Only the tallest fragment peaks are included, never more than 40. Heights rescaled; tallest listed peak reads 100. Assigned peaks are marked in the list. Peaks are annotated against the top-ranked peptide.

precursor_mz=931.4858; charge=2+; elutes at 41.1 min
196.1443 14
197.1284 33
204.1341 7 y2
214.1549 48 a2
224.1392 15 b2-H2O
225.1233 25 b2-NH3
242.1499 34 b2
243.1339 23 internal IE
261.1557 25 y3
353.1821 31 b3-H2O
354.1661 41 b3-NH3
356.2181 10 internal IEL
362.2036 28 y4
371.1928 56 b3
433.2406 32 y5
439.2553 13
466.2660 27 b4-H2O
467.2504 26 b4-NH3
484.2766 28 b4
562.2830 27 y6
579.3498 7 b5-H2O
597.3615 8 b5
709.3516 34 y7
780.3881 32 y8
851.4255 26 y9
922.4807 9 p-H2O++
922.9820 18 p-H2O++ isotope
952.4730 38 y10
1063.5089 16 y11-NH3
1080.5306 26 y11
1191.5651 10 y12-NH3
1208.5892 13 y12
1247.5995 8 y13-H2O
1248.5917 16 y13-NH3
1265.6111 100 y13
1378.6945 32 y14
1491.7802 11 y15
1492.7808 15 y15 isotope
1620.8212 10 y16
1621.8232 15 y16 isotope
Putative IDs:
1. QIELLGQQTAAFEATGGK	0.99
PTMs: none | Elemental formula: C81H132N22O28 | Explained intensity: 94% | From protein: PH domain-containing protein (CTHT_0043960, G0S8Z2) | Protein's organism: Chaetomium thermophilum | Residues whose order the peaks leave open: Q1-I2, G17-K18

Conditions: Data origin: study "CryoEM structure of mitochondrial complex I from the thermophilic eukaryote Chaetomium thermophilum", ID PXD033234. Taxon: Thermochaetoides thermophila. Experimental condition: material: purified mitochondrial complex I. Cleavage enzyme: trypsin. The peptide ions were fragmented by HCD; the mass spectrometer was Orbitrap Fusion Lumos.